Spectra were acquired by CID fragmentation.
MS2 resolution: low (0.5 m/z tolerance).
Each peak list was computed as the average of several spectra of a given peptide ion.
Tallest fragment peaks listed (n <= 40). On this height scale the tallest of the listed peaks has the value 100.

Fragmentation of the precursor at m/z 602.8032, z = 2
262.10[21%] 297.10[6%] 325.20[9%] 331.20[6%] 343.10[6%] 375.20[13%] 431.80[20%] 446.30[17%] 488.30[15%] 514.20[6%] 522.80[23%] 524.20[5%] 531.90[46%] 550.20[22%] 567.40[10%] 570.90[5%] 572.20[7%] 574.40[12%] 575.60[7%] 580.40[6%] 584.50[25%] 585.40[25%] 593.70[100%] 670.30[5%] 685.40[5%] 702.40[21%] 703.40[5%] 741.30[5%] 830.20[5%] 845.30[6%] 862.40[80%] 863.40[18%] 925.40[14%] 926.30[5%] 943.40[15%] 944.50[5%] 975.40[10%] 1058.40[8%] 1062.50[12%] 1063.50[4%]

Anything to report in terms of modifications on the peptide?
Yes, modified as follows: carbamidomethylation on C5.

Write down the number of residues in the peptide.
The peptide has 11 residues.

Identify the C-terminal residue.
Lysine (K).

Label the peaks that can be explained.
262.10,y2+ +DK
375.20,y3+ +I
446.30,y4+ +A
574.40,y5+ +Q
702.40,y6+ +Q
862.40,y7+ +C[Carbamidomethyl]
431.80,y7++
975.40,y8+ +I
488.30,y8++
1062.50,y9+ +S
531.90,y9++
567.40,y10++ +A
343.10,b4+
943.40,b9+
1058.40,b10+ +D
685.40,y6-NH3+
845.30,y7-NH3+
522.80,y9-H2O++
325.20,b4-H2O+
741.30,b7-H2O+
925.40,b9-H2O+
593.70,precursor-H2O++
703.40,y6+ isotope
863.40,y7+ isotope
926.30,b9-H2O+ isotope
944.50,b9+ isotope
1063.50,y9+ isotope

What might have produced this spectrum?
AASIC[Carbamidomethyl]QQAIDK (0.99)

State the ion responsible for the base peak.
m/z: 593.70 | Ion: precursor-H2O++ | Description: the whole peptide after loss of water

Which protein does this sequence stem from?
Aconitate hydratase, mitochondrial (SPAC24C9.06c, O13966), residues 403 to 413.

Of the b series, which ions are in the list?
b4, b9 and b10.